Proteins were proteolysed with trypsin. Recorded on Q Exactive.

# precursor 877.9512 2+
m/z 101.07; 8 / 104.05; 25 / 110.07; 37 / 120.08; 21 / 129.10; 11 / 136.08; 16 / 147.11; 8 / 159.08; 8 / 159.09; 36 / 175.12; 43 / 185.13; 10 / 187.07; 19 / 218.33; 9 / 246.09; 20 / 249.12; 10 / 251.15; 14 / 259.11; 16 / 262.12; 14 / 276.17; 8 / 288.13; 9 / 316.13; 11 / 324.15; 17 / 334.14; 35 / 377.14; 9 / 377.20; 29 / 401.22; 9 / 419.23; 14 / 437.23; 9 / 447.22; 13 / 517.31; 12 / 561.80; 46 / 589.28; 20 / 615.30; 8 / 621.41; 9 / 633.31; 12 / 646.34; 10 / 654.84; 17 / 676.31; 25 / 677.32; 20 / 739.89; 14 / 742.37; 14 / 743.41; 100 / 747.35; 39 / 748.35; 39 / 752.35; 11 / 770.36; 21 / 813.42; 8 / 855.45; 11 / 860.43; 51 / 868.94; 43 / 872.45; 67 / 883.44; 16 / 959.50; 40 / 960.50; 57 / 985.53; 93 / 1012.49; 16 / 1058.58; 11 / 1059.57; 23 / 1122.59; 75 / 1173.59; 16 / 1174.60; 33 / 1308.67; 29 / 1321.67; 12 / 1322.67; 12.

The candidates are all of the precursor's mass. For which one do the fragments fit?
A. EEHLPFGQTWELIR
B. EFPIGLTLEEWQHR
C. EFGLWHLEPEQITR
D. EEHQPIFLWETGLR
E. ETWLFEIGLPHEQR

EFGLWHLEPEQITR, labeled C. A count of matched b and y ions gives 2 for A, 3 for B, 17 for C, 2 for D and 3 for E.

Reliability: 99%
Fragment ions: 743.41 [y6], 985.53 [y8], 1122.59 [y9], 872.45 [y7], 561.80 [y9 2+], 868.94 [prec-H2O 2+], 175.12 [y1], 110.07 [Imm-H], 159.09 [Imm-W], 334.14 [b3], 1308.67 [y10], 120.08 [Imm-F], 770.36 [b6], 324.15 [int WH], 654.84 [y10 2+], 259.11 [b2-H2O], 883.44 [b7], 1012.49 [b8], 419.23 [a4], 742.37 [a6], 739.89 [y12 2+], 251.15 [int HL], 447.22 [b4], 517.31 [y4], 855.45 [a7], 316.13 [b3-H2O], 752.35 [b6-H2O], 249.12 [a2], 437.23 [int LWH], 813.42 [y13 2+], 276.17 [y2], 615.30 [b5-H2O], 101.07 [Imm-Q]
Looks chimeric with: GEMNFDVVIASPDAMR, 2+, precursor 876.41. Ions: 187.07 [b2], 377.20 [y3], 589.28 [y5], 676.31 [y6], 747.35 [y7], 860.43 [y8], 959.50 [y9], 1173.59 [y11]